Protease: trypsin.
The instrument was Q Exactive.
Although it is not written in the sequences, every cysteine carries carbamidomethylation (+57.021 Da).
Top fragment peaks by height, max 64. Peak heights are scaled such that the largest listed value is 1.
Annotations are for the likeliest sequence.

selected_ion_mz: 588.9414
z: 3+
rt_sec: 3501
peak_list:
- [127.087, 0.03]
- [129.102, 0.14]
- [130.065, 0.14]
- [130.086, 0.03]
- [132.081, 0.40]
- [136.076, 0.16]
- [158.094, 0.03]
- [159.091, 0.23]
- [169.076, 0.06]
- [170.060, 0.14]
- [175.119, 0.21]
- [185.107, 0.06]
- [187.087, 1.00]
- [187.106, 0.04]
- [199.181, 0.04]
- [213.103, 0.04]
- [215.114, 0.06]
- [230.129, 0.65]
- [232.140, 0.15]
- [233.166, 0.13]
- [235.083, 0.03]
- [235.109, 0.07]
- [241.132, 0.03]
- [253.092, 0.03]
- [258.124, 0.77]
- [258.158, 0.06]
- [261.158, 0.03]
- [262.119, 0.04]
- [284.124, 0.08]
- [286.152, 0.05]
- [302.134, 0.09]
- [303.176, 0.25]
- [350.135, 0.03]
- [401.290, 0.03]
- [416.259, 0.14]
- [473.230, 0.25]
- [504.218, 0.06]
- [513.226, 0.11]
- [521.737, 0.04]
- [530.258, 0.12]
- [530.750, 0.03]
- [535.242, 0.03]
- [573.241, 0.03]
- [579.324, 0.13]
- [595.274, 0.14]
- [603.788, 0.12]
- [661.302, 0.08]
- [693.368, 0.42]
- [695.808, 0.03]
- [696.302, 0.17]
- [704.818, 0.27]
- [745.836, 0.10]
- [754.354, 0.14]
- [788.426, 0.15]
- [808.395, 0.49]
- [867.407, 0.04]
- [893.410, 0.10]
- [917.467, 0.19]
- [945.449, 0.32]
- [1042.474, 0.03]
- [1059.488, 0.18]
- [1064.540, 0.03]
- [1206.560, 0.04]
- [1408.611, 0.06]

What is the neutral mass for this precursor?
Take the m/z, subtract 1.00728, multiply what remains by 3, and you get 1763.802 Da.

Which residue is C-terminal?
Arginine, R.

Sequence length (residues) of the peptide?
15 residues in total.

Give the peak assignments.
175.119 = y1 | 232.140 = y2 | 303.176 = y3 | 416.259 = y4 | 579.324 = y5 | 693.368 = y6 | 808.395 = y7 | 945.449 = y8 | 473.230 = y8²⁺ | 1059.488 = y9 | 530.258 = y9²⁺ | 1206.560 = y10 | 603.788 = y10²⁺ | 661.302 = y11²⁺ | 1408.611 = y12 | 704.818 = y12²⁺ | 754.354 = y13²⁺ | 258.124 = b2 | 158.094 = y1-NH3 | 215.114 = y2-NH3 | 286.152 = y3-NH3 | 1042.474 = y9-NH3 | 521.737 = y9-NH3²⁺ | 595.274 = y10-NH3²⁺ | 695.808 = y12-H2O²⁺ | 696.302 = y12-NH3²⁺ | 745.836 = y13-NH3²⁺ | 230.129 = a2 | 187.106 = int. VS | 253.092 = int. HD | 262.119 = int. FN | 284.124 = int. VSD-H2O | 302.134 = int. VSD | 350.135 = int. SDF | 136.076 = imm. Y | 159.091 = imm. W

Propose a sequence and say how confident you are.
1. AWVSDFNHDNYLAGR | very high

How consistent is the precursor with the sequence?
We calculate m/z 588.9411, so the error is +0.4 ppm.

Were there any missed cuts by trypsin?
Missed sites: 0.